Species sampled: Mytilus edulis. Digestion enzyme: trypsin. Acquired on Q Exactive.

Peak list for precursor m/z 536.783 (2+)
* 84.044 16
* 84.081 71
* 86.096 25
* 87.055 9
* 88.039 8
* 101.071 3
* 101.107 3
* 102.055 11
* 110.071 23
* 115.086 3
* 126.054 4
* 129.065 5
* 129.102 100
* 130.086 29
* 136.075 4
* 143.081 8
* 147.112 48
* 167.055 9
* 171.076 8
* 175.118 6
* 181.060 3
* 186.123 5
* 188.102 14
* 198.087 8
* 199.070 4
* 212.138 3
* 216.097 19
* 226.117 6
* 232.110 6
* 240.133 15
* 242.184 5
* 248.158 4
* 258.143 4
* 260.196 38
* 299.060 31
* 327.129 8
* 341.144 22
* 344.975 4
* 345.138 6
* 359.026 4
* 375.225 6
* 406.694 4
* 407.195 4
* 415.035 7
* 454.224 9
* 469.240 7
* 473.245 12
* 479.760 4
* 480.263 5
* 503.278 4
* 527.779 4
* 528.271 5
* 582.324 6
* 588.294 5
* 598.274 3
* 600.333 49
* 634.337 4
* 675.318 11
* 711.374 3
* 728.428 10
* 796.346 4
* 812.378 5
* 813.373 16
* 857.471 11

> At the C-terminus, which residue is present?
K (lysine).

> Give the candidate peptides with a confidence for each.
NTEKPQDIK - 99%

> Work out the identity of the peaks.
84.044 → immonium E-H2O
84.081 → immonium K-NH3
86.096 → immonium L/I
87.055 → a1
88.039 → immonium D
101.071 → immonium Q
101.107 → immonium K
102.055 → immonium E
129.102 → y1-H2O
130.086 → y1-NH3
147.112 → y1
188.102 → a2
198.087 → b2-H2O
199.070 → b2-NH3
216.097 → b2
226.117 → internal-PQ
240.133 → internal-EK-H2O
242.184 → y2-H2O
258.143 → internal-EK
260.196 → y2
327.129 → b3-H2O
341.144 → internal-PQD
345.138 → b3
375.225 → y3
407.195 → b7++
469.240 → internal-KPQD
479.760 → y8++
480.263 → y8++ M+1
503.278 → y4
527.779 → precursor-H2O++
528.271 → precursor-NH3++
582.324 → y5-H2O
600.333 → y5
728.428 → y6
796.346 → b7-NH3
813.373 → b7
857.471 → y7